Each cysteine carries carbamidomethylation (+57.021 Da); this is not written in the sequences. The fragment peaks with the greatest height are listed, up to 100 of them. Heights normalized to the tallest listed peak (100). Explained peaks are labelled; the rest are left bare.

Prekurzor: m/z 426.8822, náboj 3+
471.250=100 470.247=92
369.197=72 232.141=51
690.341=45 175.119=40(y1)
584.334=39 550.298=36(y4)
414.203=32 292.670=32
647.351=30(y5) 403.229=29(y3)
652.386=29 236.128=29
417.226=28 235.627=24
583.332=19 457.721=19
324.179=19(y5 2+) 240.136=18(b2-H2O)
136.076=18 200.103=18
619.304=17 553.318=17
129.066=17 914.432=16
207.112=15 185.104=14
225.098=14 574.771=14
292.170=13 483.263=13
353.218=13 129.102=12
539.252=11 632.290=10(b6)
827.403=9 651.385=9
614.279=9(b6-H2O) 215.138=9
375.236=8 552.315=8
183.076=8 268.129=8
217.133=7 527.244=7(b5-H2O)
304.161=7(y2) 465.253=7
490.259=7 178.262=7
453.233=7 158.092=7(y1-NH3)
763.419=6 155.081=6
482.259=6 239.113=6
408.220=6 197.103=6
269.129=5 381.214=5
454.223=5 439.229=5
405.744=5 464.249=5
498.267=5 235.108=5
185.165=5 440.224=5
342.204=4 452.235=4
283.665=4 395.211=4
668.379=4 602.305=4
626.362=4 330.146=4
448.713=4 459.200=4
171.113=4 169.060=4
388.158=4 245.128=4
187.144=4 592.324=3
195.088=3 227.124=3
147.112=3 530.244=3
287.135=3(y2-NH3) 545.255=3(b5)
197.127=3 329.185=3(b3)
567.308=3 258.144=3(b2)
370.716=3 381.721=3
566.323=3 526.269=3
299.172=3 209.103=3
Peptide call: KEAESSPFVER (confidence 90%); else KWHEDLSAHR (confidence 5%)
More than one sequence is compatible with the scan.
Mods: none | Molecular formula: C55H87N15O20 | Monoisotopic mass: 1277.6252 Da | Intensity explained: 17% | Cleavages seen: 8 of 10 | Neutral mass: 1277.625 Da
Likely interfering peptide: AQVIYTR (2+), giving b2 = 200.10, b3 = 299.17, y3 = 439.23, y4 = 552.32, y5 = 651.39

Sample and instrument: The sample is from Mus musculus. Conditions of this sample: material: liver; time: adult; extract: 80S ribosome (monosome) proteins. Digestion of the proteins employed trypsin. Acquired on Orbitrap Fusion Lumos with HCD.